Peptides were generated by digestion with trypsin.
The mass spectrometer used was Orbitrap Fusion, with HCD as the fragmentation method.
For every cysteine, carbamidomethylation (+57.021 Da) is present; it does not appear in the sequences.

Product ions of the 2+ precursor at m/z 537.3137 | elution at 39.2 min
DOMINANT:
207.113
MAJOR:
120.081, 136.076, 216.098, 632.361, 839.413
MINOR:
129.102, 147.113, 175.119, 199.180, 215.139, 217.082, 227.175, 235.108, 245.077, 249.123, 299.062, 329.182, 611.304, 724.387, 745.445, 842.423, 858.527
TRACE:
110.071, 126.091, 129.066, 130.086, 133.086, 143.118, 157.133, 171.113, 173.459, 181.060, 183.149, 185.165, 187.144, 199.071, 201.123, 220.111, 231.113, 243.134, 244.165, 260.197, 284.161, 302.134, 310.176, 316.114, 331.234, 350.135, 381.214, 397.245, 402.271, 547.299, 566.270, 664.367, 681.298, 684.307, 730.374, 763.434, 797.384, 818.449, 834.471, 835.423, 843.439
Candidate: TNLLTEAALK
Conf.: 99%
Mods: none | Elemental formula: C47H84N12O16 | Error: +0.0 ppm | Explained intensity: 27% | Order taken from the database: T1-N2, T5-E6
Peak annotations: y1-H2O at 129.10; y1-NH3 at 130.09; y1 at 147.11; b2-NH3 at 199.07; b2 at 216.10; y2 at 260.20; internal TEA at 302.13; b3 at 329.18; y3 at 331.23; y4 at 402.27; y6 at 632.36; y7 at 745.45; y8 at 858.53